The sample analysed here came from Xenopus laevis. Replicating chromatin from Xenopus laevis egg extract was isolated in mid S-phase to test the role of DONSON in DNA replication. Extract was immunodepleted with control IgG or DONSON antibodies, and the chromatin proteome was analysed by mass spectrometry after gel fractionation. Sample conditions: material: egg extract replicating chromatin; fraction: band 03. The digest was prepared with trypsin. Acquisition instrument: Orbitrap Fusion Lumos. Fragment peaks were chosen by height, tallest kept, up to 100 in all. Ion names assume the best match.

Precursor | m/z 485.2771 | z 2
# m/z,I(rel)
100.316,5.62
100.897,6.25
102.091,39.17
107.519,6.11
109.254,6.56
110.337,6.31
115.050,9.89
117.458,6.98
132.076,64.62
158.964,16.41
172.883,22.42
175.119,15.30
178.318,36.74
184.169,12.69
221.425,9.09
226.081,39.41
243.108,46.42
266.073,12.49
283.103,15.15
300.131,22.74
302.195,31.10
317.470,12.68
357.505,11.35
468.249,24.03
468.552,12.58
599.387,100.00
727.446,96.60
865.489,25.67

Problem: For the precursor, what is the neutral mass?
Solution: 968.540 Da, i.e. (m/z − 1.00728) × 2.

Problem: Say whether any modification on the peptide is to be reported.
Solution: No modification to report.

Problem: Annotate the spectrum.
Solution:
- y5, 599.387
- y7, 727.446
- b2, 243.108
- b2-NH3, 226.081
- b3, 300.131
- y1, 175.119
- b3-NH3, 283.103

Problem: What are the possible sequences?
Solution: NQGAPTLIR, probability 98%

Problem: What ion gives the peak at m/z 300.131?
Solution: The peak at m/z 300.131 comes from b3, that is, the first 3 residues (NQG), charge 1+.

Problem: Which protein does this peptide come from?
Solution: ATP-dependent RNA helicase FANCM (fancm.L, D5MDW0), residues 1838 to 1846; the same sequence is also encoded elsewhere (other genes: 1).